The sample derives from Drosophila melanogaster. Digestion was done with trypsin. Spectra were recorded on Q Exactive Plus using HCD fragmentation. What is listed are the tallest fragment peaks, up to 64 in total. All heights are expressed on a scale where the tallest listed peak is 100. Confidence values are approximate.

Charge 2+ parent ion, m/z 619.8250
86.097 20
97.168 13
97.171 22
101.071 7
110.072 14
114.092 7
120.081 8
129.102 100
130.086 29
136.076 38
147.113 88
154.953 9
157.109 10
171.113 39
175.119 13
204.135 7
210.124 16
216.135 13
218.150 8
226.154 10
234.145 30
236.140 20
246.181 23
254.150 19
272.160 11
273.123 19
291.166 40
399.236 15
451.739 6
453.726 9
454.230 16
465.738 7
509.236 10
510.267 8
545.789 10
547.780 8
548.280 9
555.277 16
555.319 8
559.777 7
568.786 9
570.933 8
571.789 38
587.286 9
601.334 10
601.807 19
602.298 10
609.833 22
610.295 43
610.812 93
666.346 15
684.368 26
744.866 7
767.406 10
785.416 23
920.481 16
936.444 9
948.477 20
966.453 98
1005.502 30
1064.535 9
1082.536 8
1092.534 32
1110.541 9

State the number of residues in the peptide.
11 residues long.

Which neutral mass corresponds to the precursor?
1237.635 Da, from (m/z − 1.00728) × 2.

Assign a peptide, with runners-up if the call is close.
RIEVGETYGSK (confidence 0.99)

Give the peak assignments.
  129.102 y1-H2O
  610.812 precursor-H2O^2
  147.113 y1
  291.166 y3
  136.076 immonium Y
  1092.534 b10
  1005.502 b9
  234.145 y2
  130.086 y1-NH3
  684.368 b6
  785.416 b7
  86.097 immonium L/I
  948.477 b8
  555.277 y5
  920.481 a8
  454.230 y4
  399.236 b3
  216.135 y2-H2O
  767.406 b7-H2O
  1064.535 y10-H2O
  1082.536 y10
  465.738 b8-H2O^2